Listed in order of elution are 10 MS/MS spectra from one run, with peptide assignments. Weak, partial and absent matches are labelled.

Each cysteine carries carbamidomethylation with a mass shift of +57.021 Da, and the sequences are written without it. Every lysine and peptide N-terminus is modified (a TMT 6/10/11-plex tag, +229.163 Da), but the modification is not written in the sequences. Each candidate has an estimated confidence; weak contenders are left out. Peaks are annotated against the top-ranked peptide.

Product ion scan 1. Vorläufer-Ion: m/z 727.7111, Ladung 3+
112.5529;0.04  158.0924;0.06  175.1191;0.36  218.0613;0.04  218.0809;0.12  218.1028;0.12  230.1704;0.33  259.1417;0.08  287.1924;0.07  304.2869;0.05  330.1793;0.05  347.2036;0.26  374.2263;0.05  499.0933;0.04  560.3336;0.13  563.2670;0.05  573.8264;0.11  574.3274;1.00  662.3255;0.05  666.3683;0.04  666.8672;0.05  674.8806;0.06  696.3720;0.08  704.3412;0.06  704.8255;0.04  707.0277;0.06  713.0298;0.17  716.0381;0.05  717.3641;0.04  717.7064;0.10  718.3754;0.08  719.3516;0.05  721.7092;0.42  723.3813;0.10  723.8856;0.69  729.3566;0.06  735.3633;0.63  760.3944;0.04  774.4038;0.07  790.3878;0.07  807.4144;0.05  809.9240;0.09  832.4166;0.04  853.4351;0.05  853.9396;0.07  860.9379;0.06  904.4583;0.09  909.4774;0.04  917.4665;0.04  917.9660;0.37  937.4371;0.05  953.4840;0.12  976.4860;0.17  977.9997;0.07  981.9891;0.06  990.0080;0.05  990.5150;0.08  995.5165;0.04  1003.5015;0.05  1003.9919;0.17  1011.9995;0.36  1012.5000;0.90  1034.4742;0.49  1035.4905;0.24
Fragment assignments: 175.1191 y1 | 347.2036 y3 | 735.3633 y7 | 937.4371 y9 | 1034.4742 y10 | 696.3720 y11++ | 760.3944 y13++ | 832.4166 y15++ | 860.9379 y16++ | 904.4583 y17++ | 287.1924 b1 | 374.2263 b2 | 662.3255 b6 | 719.3516 b7 | 790.3878 b8 | 574.3274 b9++ | 666.3683 b11++ | 723.8856 b12++ | 774.4038 b13++ | 809.9240 b14++ | 853.4351 b15++ | 917.9660 b16++ | 953.4840 b17++ | 1003.9919 b18++ | 158.0924 y1-NH3 | 259.1417 y2-NH3 | 330.1793 y3-NH3 | 717.3641 y7-H2O | 723.3813 y12-NH3++ | 721.7092 prec-H2O+++ | 230.1704 tag ion | 666.8672 b11++ isotope | 853.9396 b15++ isotope
Leading candidate: GSSGGSGAKPSDTASEATR [very strong, 99%]

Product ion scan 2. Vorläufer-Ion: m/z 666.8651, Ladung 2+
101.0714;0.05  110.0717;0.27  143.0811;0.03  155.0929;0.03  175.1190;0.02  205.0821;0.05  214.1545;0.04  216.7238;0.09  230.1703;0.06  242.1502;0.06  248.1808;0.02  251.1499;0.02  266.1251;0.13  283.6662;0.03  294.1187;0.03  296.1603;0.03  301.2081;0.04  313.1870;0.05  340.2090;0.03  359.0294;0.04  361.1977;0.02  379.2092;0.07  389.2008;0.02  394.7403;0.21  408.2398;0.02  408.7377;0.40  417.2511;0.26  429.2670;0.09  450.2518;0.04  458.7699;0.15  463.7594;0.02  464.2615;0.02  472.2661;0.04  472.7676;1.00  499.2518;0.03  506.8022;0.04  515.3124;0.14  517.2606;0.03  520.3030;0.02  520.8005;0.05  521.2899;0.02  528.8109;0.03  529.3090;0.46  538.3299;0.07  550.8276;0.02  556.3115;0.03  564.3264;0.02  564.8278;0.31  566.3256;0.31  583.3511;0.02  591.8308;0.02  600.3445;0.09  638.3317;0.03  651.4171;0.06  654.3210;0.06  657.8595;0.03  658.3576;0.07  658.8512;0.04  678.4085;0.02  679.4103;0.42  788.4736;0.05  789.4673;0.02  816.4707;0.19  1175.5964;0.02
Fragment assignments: 205.0821 y2 | 389.2008 y4 | 517.2606 y5 | 654.3210 y6 | 301.2081 b1 | 429.2670 b2 | 566.3256 b3 | 679.4103 b4 | 816.4707 b5 | 408.7377 b5++ | 472.7676 b6++ | 529.3090 b7++ | 564.8278 b8++ | 600.3445 b9++ | 499.2518 y5-H2O | 463.7594 b6-H2O++ | 520.3030 b7-H2O++ | 520.8005 b7-NH3++ | 556.3115 b8-NH3++ | 591.8308 b9-NH3++ | 538.3299 a3 | 651.4171 a4 | 788.4736 a5 | 657.8595 prec-H2O++ | 658.3576 prec-NH3++ | 143.0811 internal-AA | 214.1545 internal-QL-CO | 242.1502 internal-QL | 251.1499 internal-HL | 266.1251 internal-QH | 313.1870 internal-QLA | 379.2092 internal-QHL | 101.0714 imm Q | 110.0717 imm H | 230.1703 tag ion
Leading candidate: AQHLHQLAAD [very strong, 99%]
Cleavage: one end was not made by the enzyme

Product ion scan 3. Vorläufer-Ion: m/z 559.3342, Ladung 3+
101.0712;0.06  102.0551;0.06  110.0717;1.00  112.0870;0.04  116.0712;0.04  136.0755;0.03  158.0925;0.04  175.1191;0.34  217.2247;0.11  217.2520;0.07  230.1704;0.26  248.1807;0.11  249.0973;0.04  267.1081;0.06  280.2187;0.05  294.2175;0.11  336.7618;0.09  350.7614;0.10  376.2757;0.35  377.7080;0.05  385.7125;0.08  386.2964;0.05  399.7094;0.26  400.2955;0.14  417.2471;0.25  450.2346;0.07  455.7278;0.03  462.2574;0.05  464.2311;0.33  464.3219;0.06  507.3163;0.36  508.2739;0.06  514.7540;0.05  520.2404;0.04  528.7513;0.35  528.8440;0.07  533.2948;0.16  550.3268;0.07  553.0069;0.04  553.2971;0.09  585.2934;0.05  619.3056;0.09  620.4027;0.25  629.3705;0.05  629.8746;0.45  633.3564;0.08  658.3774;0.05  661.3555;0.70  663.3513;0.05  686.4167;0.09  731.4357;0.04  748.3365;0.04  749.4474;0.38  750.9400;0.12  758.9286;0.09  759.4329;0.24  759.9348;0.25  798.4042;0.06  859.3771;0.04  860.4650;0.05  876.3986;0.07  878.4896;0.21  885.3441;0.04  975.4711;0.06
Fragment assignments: 175.1191 y1 | 417.2471 y3 | 619.3056 y5 | 748.3365 y6 | 876.3986 y7 | 975.4711 y8 | 294.2175 b1++ | 350.7614 b2++ | 400.2955 b3++ | 464.3219 b4++ | 528.8440 b5++ | 629.8746 b7++ | 686.4167 b8++ | 750.9400 b9++ | 158.0925 y1-NH3 | 859.3771 y7-NH3 | 101.0712 imm Q | 102.0551 imm E | 112.0870 imm R-NH3 | 230.1704 tag ion
Leading candidate: KIVQESDLER as its M+1 isotope [very strong, 99%]

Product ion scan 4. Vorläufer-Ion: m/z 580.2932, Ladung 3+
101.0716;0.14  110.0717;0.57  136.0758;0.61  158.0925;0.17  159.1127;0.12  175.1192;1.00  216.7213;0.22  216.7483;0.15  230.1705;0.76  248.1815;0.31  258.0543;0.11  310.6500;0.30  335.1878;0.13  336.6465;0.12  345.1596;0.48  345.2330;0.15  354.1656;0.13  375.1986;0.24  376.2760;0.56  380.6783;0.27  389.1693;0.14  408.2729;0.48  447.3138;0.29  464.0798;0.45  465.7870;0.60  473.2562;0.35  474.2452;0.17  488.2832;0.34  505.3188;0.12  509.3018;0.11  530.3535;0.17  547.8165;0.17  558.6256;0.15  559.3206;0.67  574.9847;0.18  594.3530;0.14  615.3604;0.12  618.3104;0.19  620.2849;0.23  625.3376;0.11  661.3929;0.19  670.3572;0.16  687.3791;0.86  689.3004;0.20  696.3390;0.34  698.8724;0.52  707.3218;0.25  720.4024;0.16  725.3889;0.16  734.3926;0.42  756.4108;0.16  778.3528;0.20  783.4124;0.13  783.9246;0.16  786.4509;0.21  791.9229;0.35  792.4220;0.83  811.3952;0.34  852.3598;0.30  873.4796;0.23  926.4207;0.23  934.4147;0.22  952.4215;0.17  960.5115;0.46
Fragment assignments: 175.1192 y1 | 375.1986 y3 | 488.2832 y4 | 559.3206 y5 | 687.3791 y6 | 786.4509 y7 | 873.4796 y8 | 960.5115 y9 | 473.2562 b2 | 707.3218 b4 | 952.4215 b7 | 158.0925 y1-NH3 | 670.3572 y6-NH3 | 335.1878 y6-H2O++ | 934.4147 b7-H2O | 558.6256 prec-CH4SO+++ | 101.0716 imm Q | 230.1705 tag ion
Leading candidate: DQM[+15.9949]SASSVQALAER as its M+1 isotope [very strong, 99%]

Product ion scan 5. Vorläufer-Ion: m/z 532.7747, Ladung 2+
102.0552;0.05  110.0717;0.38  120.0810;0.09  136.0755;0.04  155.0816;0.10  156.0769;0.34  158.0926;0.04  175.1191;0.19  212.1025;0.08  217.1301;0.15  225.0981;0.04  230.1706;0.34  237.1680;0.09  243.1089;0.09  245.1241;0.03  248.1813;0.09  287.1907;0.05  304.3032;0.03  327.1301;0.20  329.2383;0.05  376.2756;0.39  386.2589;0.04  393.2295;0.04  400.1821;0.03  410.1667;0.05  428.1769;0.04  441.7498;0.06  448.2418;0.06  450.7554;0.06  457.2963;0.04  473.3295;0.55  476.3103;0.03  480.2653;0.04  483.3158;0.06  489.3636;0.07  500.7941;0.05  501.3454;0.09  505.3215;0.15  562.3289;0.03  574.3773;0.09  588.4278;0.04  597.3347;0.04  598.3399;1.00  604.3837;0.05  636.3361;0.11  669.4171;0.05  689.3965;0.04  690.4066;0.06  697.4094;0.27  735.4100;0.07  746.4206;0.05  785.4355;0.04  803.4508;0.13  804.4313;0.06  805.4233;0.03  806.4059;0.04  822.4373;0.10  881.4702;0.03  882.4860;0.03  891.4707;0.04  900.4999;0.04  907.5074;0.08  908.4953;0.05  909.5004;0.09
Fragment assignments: 156.0769 y1 | 243.1089 y2 | 329.2383 b1 | 476.3103 b2 | 636.3361 b3 | 735.4100 b4 | 822.4373 b5 | 225.0981 y2-H2O | 804.4313 b5-H2O | 110.0717 imm H | 120.0810 imm F | 230.1706 tag ion
Leading candidate: VFCVSSH [very strong, 98%]
Cleavage: one end was not made by the enzyme

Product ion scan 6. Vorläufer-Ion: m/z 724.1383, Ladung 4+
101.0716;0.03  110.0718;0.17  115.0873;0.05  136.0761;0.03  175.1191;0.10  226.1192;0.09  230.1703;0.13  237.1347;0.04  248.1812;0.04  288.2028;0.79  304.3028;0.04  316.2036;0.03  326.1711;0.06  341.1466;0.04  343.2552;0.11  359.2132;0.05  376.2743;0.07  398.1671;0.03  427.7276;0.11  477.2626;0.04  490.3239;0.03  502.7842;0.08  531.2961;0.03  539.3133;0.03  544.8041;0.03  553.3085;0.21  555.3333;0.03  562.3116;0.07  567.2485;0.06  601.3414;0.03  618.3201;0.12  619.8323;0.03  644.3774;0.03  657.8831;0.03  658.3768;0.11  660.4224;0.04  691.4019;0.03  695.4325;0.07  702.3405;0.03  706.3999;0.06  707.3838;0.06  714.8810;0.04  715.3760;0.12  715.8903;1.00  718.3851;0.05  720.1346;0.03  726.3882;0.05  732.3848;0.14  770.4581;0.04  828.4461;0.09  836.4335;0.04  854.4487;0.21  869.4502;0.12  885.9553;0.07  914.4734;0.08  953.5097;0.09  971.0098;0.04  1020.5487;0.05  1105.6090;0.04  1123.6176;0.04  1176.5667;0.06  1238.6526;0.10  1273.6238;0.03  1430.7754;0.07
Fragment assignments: 175.1191 y1 | 288.2028 y2 | 618.3201 y5 | 854.4487 y7 | 427.7276 y7++ | 953.5097 y8 | 477.2626 y8++ | 1123.6176 y10 | 562.3116 y10++ | 1238.6526 y11 | 619.8323 y11++ | 732.3848 y13++ | 502.7842 b4++ | 1105.6090 b5 | 553.3085 b5++ | 658.3768 b7++ | 1430.7754 b8 | 715.8903 b8++ | 828.4461 b10++ | 885.9553 b11++ | 914.4734 b12++ | 971.0098 b13++ | 1020.5487 b14++ | 726.3882 b15+++ | 869.4502 b19+++ | 836.4335 y7-H2O | 707.3838 b8-NH3++ | 226.1192 internal-PQ | 237.1347 internal-VH | 326.1711 internal-PLD | 341.1466 internal-DPQ | 398.1671 internal-PQN[+0.9840]G | 101.0716 imm Q | 110.0718 imm H | 230.1703 tag ion
Leading candidate: KQCETPLDPQN[+0.9840]GIVHVNTDIR [very strong, 99%]

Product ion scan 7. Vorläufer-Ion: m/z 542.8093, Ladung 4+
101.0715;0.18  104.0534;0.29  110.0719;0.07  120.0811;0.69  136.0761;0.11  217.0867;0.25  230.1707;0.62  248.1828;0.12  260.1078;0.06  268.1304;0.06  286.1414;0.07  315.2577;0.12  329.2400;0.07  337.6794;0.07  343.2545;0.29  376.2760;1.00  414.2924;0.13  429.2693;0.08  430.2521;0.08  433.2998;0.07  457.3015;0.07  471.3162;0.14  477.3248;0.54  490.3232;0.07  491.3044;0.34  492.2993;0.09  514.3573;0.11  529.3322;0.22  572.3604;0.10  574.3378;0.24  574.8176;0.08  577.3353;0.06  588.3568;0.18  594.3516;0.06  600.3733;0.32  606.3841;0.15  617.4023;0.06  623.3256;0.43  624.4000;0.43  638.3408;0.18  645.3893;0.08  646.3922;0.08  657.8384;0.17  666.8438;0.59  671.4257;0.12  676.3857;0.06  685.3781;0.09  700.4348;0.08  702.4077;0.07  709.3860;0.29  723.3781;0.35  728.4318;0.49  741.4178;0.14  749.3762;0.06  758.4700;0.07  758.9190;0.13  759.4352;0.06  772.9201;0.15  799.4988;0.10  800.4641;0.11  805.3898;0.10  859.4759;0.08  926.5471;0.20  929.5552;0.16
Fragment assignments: 376.2760 y1 | 477.3248 y2 | 624.4000 y3 | 329.2400 b1 | 623.3256 b9++ | 666.8438 b10++ | 723.3781 b11++ | 772.9201 b12++ | 606.3841 y3-H2O | 657.8384 b10-H2O++ | 120.0811 imm F | 230.1707 tag ion
Leading candidate: VFEGN[+0.9840]RPTNSIVFTK [weak, 50%]; VFEGNRPTN[+0.9840]SIVFTK [weak, 45%]
Positional isomers that this scan does not fully resolve.

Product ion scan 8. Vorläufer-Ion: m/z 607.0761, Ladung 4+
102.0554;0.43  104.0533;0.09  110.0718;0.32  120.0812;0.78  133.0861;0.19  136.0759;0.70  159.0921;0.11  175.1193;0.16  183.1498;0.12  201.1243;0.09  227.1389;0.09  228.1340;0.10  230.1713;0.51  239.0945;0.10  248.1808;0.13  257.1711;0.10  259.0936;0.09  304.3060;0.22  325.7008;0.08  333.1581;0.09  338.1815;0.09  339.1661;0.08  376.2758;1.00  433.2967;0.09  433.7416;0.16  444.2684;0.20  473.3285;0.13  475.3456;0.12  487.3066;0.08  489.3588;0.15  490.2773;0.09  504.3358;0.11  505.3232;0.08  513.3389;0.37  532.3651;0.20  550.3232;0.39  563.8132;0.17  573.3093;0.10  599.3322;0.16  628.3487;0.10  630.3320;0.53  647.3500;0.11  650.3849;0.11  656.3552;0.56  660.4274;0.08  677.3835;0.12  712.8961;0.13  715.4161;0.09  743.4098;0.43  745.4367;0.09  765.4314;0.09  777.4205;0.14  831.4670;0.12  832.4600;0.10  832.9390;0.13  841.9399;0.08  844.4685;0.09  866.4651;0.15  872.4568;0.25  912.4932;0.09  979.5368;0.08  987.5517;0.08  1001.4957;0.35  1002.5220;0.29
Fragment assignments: 376.2758 y1 | 513.3389 y2 | 257.1711 y2++ | 650.3849 y3 | 325.7008 y3++ | 765.4314 y4 | 866.4651 y5 | 433.7416 y5++ | 979.5368 y6 | 490.2773 y6++ | 563.8132 y7++ | 599.3322 y8++ | 656.3552 y9++ | 712.8961 y10++ | 777.4205 y11++ | 841.9399 y12++ | 444.2684 b2 | 573.3093 b3 | 630.3320 b4 | 743.4098 b5 | 872.4568 b6 | 1001.4957 b7 | 647.3500 y9-H2O++ | 832.9390 y12-H2O++ | 715.4161 a5 | 228.1340 internal-IN | 259.0936 internal-EE | 333.1581 internal-NAF | 102.0554 imm E | 110.0718 imm H | 120.0812 imm F | 230.1713 tag ion
Leading candidate: VN[+0.9840]EGLEEINAFLTDHHK [very strong, 98%]

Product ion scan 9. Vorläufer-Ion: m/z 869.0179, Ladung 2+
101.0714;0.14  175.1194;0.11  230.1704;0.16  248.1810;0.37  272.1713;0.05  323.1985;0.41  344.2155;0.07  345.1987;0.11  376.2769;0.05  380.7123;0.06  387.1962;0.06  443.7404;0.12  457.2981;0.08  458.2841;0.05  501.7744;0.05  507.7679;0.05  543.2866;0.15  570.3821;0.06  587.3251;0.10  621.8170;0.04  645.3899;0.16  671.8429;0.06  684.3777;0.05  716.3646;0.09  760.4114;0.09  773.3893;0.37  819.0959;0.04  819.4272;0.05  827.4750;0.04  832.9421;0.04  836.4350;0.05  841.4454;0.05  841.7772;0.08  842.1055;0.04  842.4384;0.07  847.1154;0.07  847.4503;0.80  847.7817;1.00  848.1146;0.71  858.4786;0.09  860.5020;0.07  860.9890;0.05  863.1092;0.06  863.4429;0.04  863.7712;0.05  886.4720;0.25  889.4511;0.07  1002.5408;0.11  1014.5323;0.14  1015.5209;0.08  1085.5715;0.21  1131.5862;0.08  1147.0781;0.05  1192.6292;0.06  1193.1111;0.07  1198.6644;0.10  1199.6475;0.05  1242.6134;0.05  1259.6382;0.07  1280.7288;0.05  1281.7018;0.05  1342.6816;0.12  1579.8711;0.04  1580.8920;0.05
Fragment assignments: 175.1194 y1 | 684.3777 y6 | 1280.7288 y11 | 344.2155 b1 | 457.2981 b2 | 570.3821 b3 | 827.4750 b5 | 860.5020 prec-NH3++ | 101.0714 imm Q | 230.1704 tag ion
Leading candidate: NILQELLGQPVQR [weak, 50%]

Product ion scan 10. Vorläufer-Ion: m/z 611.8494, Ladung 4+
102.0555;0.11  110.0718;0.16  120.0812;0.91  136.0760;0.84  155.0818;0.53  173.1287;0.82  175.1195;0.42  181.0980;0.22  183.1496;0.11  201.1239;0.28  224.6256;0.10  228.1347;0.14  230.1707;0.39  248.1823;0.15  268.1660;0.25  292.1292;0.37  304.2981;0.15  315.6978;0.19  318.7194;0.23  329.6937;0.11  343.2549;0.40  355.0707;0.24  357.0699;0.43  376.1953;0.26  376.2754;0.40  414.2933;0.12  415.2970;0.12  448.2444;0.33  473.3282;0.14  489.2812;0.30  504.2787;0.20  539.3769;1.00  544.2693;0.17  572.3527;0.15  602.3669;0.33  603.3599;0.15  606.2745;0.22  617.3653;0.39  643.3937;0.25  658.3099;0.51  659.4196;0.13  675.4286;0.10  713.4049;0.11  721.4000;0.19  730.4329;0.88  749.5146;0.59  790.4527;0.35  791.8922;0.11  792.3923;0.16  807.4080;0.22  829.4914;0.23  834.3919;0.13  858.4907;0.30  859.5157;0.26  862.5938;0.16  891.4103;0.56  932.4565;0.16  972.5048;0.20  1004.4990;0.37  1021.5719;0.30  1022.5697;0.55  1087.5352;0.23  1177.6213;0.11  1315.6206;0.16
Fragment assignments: 175.1195 y1 | 721.4000 y6 | 972.5048 y8 | 1087.5352 y9 | 544.2693 y9++ | 1315.6206 y11 | 658.3099 y11++ | 791.8922 y14++ | 343.2549 b1 | 539.3769 b3 | 749.5146 b5 | 862.5938 b6 | 268.1660 internal-LPG | 110.0718 imm H | 136.0760 imm Y | 230.1707 tag ion | 792.3923 y14++ isotope
Leading candidate: IPVPILPGLPMN[+0.9840]NHGNYIVR [strong, 85%]

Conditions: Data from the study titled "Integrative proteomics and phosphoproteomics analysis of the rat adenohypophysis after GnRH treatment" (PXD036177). Biological source: Rattus norvegicus. Sample conditions: material: adenohypophysis; multiplexed conditions: negative control and GnRH (gonadorelin) treated. Digestion: trypsin. Run on Q Exactive HF, fragmented with HCD.